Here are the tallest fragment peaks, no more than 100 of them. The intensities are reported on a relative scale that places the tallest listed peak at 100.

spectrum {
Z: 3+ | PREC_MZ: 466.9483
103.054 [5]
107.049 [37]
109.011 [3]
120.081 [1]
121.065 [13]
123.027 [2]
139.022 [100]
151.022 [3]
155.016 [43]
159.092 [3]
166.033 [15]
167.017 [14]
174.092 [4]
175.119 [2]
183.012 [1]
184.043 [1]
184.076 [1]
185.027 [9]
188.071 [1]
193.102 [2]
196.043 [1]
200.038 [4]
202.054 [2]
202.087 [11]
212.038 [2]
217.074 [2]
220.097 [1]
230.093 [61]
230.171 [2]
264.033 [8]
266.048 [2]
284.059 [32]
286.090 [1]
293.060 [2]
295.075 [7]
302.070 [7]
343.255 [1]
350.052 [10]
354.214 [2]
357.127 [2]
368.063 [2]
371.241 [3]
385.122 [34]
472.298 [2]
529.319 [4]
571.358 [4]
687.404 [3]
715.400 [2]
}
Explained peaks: {"175.119": "y1 +R", "371.241": "y3 +PV", "571.358": "y5 +SL", "343.255": "b1 +(tmt)-L", "472.298": "b2 +E", "529.319": "b3 +G", "715.400": "b4 +W", "354.214": "y3-NH3", "687.404": "a4", "159.092": "W immonium", "230.171": "whole tag"}
Proposed peptide: (tmt)-LEGWLSLPVR (90%)
Chemical formula: C63[13C]4H108N15[15N]O16 | Explained intensity: 6% | Bond coverage: 7 of 9 | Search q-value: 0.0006 | Protein's organism: Homo sapiens | Observed mass: 1397.823 Da | Order not fixed by the main ion series: S6-L7, P8-V9

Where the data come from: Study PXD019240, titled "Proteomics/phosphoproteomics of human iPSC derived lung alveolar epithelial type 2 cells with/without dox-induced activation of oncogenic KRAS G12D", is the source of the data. This one is from Homo sapiens. Conditions of this sample: strain: iPSC line with NKX2-1 GFP and SFTPC tdTomato reporters; material: iPSC-derived alveolar epithelial type 2 cells; genotype: doxycycline-inducible KRAS G12D in AAVS1; extract: whole proteome; tmt mix: doxycycline vs vehicle. Protease for the digest: trypsin. Analysis was carried out on Q Exactive HF-X. Processing: isotope clusters collapsed and converted to charge 1; other peaks left as measured.